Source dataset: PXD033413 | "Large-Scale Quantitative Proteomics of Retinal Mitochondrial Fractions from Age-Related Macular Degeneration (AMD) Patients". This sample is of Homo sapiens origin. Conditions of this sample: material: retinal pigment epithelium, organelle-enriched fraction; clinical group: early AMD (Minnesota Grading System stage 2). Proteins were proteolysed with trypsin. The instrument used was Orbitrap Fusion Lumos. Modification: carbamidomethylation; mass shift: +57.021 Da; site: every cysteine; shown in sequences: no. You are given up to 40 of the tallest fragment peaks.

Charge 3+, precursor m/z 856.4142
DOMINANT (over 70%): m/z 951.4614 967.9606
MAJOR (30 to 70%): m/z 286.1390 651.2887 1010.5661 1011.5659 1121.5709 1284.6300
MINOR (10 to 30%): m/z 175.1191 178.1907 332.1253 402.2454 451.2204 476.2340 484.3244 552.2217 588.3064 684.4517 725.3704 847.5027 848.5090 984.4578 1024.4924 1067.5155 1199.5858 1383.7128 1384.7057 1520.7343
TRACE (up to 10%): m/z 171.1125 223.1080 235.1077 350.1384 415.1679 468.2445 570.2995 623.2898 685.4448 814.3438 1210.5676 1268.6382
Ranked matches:
#1 GLDFSLPGMEHVYGIPEHADNLR, probability 0.99
Elemental formula: C114H171N31O35S | Mass error: -2.6 ppm | Intensity explained: 60% | Backbone bonds with an ion: 12 of 22 | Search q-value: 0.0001 | Organism: Homo sapiens | Termini: one end was not made by the enzyme
Identified fragments: 951.46 y8, 967.96 y17^2, 1284.63 y11, 286.14 b3, 1121.57 y10, 651.29 int(PGMEHV), 552.22 int(PGMEH), 175.12 y1, 725.37 y6, 1384.71 y12+i, 402.25 y3, 1383.71 y12, 476.23 y8^2, 588.31 y5, 1024.49 y18^2, 235.11 int(FS), 570.30 y5-H2O, 171.11 b2